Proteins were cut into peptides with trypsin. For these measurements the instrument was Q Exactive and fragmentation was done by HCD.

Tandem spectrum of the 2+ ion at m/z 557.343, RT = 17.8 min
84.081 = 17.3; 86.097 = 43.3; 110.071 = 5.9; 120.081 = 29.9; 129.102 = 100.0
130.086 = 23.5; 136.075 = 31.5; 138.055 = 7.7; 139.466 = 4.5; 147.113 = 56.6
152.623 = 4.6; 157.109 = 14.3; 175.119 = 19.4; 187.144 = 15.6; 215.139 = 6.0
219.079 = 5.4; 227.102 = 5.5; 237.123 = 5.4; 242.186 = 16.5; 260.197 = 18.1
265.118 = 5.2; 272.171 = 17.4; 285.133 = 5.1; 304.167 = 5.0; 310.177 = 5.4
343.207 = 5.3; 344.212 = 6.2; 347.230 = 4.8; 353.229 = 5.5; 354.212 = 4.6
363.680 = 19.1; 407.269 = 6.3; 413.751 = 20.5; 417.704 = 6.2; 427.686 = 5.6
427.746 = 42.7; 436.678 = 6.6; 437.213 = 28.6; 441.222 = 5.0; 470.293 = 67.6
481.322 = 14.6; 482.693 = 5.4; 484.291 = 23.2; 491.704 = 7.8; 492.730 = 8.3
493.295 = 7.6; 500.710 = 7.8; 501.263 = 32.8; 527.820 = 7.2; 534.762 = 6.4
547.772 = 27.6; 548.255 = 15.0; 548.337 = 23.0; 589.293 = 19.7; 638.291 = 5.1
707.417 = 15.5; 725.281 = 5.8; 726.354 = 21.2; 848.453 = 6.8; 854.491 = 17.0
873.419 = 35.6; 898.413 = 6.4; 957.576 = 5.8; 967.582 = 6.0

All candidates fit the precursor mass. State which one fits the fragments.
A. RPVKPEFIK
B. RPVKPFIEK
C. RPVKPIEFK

Best fit: A
How many b and y ions does each candidate match? 12 for A, 6 for B and 6 for C.

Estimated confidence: 99%
Fragment annotation: 129.10 is y1-H2O; 470.29 is y8-H2O^2; 147.11 is y1; 86.10 is imm(L/I); 427.75 is b7^2; 120.08 is imm(F); 130.09 is y1-NH3; 484.29 is b8^2; 548.34 is p-H2O^2; 260.20 is y2; 84.08 is imm(K-NH3); 854.49 is b7; 242.19 is y2-H2O; 707.42 is b6; 481.32 is b4; 407.27 is y3; 967.58 is b8; 957.58 is y8; 353.23 is b3; 354.21 is b6^2